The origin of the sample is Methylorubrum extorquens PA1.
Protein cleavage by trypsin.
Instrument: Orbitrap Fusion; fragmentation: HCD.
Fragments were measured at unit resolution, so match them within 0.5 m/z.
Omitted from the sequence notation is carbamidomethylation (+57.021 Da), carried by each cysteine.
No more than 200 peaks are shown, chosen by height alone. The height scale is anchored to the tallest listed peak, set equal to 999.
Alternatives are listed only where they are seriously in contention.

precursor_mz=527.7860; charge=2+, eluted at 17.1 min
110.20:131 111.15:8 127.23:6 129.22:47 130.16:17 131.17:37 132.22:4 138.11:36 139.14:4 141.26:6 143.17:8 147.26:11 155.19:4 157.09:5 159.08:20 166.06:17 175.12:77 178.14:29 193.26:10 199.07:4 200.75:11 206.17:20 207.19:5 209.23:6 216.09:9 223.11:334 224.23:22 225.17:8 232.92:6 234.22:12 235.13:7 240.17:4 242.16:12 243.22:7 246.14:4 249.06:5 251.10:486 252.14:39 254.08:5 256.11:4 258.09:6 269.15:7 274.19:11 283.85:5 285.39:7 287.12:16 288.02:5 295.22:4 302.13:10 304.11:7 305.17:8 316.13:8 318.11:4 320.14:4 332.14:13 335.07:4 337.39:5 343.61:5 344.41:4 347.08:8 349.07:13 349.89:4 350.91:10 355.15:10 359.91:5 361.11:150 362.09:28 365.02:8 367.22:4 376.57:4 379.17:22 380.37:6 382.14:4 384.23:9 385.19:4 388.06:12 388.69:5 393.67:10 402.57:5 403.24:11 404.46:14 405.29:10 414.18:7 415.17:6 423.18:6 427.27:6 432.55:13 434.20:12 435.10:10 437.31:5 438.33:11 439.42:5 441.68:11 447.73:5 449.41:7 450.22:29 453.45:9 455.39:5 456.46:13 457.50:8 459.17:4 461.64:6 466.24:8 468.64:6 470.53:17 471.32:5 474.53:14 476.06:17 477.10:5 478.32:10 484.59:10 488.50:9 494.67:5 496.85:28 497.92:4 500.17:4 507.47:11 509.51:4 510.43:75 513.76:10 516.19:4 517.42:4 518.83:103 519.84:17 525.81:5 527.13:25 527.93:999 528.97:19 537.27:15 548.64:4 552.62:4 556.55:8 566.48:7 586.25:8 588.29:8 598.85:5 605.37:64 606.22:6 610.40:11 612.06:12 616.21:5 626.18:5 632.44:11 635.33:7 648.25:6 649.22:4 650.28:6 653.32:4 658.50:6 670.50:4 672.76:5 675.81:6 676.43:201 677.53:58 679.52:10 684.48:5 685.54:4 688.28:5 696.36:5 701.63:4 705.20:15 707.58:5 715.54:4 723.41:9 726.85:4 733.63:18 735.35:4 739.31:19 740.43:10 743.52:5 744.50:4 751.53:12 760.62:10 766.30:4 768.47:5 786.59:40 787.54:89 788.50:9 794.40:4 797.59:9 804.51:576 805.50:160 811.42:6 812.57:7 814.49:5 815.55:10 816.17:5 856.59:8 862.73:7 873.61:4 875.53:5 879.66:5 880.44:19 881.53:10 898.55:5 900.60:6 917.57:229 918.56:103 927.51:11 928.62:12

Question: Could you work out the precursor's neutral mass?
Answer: It comes to 1053.557 Da, via (m/z − 1.00728) × 2.

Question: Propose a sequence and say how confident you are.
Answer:
  HLQASLTER (99%)

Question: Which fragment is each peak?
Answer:
175.12  y1
605.37  y5
676.43  y6
804.51  y7
917.57  y8
251.10  b2
379.17  b3
450.22  b4
537.27  b5
751.53  b7
880.44  b8
287.12  y2-NH3
361.11  b3-H2O
223.11  a2
518.83  precursor-H2O++
380.37  b3 isotope
606.22  y5 isotope
677.53  y6 isotope
805.50  y7 isotope
881.53  b8 isotope
918.56  y8 isotope

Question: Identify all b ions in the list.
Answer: b2, b3, b4, b5, b7 and b8.

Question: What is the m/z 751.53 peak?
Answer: That peak, m/z 751.53, is b7: the first 7 residues (HLQASLT), charge 1+.

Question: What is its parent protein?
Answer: Putative ATP-independent RNA helicase, DEAD/DEAH-box family protein (TK0001_0872, A0A2N9AJF3), residues 257 to 265; number of other genes with the same peptide: 1.